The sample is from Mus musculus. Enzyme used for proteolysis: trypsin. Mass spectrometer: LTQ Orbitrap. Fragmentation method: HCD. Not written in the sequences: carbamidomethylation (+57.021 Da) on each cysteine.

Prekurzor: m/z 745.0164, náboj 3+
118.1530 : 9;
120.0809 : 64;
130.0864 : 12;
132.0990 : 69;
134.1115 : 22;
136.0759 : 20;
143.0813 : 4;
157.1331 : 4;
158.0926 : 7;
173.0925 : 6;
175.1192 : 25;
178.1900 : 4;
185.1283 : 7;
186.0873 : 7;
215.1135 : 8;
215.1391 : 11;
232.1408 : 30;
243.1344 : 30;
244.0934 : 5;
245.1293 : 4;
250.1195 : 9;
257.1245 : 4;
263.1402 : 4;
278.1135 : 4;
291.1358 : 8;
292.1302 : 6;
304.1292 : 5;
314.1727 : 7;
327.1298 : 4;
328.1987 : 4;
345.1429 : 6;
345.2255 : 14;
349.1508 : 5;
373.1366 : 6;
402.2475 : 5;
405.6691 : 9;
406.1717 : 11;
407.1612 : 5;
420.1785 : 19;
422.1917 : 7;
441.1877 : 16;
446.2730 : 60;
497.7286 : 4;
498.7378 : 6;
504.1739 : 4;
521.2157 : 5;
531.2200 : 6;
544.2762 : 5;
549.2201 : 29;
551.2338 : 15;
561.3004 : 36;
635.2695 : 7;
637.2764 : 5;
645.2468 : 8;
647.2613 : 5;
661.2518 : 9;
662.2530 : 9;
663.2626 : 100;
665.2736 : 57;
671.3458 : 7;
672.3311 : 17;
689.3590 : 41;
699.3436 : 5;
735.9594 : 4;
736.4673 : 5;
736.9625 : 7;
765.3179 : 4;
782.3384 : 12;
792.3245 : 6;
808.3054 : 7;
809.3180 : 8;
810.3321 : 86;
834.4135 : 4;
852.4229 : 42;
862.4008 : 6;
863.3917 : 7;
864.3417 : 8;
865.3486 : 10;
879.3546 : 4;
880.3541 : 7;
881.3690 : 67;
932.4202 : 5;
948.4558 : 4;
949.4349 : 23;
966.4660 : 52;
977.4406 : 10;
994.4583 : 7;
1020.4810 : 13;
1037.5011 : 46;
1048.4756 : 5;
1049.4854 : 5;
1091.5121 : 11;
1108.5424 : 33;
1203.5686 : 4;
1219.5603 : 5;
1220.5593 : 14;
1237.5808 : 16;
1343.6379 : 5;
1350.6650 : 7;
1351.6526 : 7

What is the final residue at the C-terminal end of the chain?
Arginine (R)

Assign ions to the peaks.
175.1192 y1, 232.1408 y2, 345.2255 y3, 446.2730 y4, 561.3004 y5, 689.3590 y6, 852.4229 y7, 966.4660 y8, 1037.5011 y9, 1108.5424 y10, 1237.5808 y11, 1350.6650 y12, 422.1917 b3, 551.2338 b4, 665.2736 b5, 158.0926 y1-17, 215.1135 y2-17, 328.1987 y3-17, 544.2762 y5-17, 671.3458 y6-18, 672.3311 y6-17, 834.4135 y7-18, 948.4558 y8-18, 949.4349 y8-17, 1020.4810 y9-17, 1091.5121 y10-17, 1220.5593 y11-17, 647.2613 b5-18, 134.1115 a1, 637.2764 a5, 143.0813 int AA, 157.1331 int AL-28, 185.1283 int AL, 186.0873 int AN, 215.1391 int TI, 243.1344 int LE, 244.0934 int EN, 250.1195 int NY-28, 257.1245 int AAN, 278.1135 int NY, 292.1302 int YQ, 314.1727 int ALE, 327.1298 int QDT-18, 345.1429 int QDT, 349.1508 int ANY, 373.1366 int EEN, 406.1717 int NYQ, 504.1739 int MEEN, 120.0809 imm F, 136.0759 imm Y

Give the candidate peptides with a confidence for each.
[Dimethyl:2H(4)]-EMEENFALEAANYQDTIGR
Estimated probability: 90%
Could also be: n/a

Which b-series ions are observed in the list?
b3, b4 and b5.

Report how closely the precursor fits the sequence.
Expected m/z 745.0175; deviation -1.5 ppm.